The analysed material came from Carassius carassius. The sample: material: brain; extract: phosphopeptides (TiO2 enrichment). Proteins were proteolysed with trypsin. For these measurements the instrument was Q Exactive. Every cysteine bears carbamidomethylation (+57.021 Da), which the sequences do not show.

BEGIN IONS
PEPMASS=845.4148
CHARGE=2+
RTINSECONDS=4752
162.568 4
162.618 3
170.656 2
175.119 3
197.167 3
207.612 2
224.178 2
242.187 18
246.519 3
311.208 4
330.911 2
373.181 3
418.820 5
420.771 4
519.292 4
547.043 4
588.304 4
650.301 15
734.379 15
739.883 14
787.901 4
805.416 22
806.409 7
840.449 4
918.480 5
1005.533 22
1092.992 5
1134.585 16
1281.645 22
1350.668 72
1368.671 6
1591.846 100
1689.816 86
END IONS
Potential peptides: {"IKS[Phospho]FESLASQSSLGR": "99%"}
Modifications: phosphorylation on S3
Molecular formula: C69H117N20O27P
Calculated monoisotopic mass: 1688.8135 Da
Explained intensity: 62%
Residues the ladder does not order: I1-K2, S6-L7, S9-Q10, S11-G14
Fragment annotation: 175.12 [y1] | 224.18 [b2-18] | 242.19 [b2] | 311.21 [b3-98] | 519.29 [y5] | 734.38 [y7] | 739.88 [y14-98^2] | 805.42 [y8] | 1005.53 [y10] | 1134.59 [y11] | 1281.65 [y12] | 1350.67 [y13-98] | 1689.82 [prec]